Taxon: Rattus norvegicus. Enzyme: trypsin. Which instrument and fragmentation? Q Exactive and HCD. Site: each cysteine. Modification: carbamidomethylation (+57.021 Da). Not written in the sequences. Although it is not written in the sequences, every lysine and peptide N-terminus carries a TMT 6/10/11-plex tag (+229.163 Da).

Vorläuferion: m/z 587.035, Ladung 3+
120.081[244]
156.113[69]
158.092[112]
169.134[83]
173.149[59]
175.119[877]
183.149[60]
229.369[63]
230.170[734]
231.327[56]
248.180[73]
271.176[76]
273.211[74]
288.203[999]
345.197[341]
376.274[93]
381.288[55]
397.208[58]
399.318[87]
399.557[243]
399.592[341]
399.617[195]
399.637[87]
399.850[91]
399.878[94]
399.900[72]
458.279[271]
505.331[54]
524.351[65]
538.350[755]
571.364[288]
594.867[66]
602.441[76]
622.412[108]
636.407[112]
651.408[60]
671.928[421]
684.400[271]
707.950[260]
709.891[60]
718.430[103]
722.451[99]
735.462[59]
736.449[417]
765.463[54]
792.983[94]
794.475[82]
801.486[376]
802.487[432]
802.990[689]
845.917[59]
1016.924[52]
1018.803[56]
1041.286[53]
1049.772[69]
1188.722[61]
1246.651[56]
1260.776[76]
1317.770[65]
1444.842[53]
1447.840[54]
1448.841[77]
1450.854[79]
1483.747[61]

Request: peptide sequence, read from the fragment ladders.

The neutral mass calculated from the precursor m/z 587.035 and charge 3+ is 1758.083 Da.

Beginning at water plus a proton (19.018), read the y ions from the C-terminus:
y1 175.119: +156.101 = R
y2 288.203: +113.084 = L/I
y? 684.400: +396.197 = a gap that this step does not resolve
y? 1188.722: +504.322 = a mass that would fit F + K(+229.16)
What remains between the final y ion and the whole peptide (MH+)? 570.37 = a gap that this step does not resolve

b series, N-terminal residue first, counted from a proton (1.007):
b1 345.197: +344.190 = D with the terminal +229.16
b2 458.279: +113.082 = L/I
b3 571.364: +113.085 = L/I
b4 718.430: +147.066 = F

Joining the ladders at b 718.430 and y 684.400: 357.27 = K(+229.16)

From these steps alone: DLLFK[396.197]LR. L stands for leucine or isoleucine, which have the same mass.

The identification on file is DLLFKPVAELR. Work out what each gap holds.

396.197 = PVAE (calculated 396.201)
The whole peptide comes to 1758.081 Da, against 1758.083 measured.

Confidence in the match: almost certain
Labelled peaks: Imm-F 120.081; y1-NH3 158.092; y1 175.119; whole tag 230.170; y2-NH3 271.176; y2 288.203; b1 345.197; int(PVAE) 397.208; b2 458.279; int(FK) 505.331; b5++ 538.350; b3 571.364; y8++ 594.867; b7++ 636.407; y9++ 651.408; b8++ 671.928; y6 684.400; y10++ 707.950; b4 718.430; b9++ 736.449; b10++ 792.983; y8 1188.722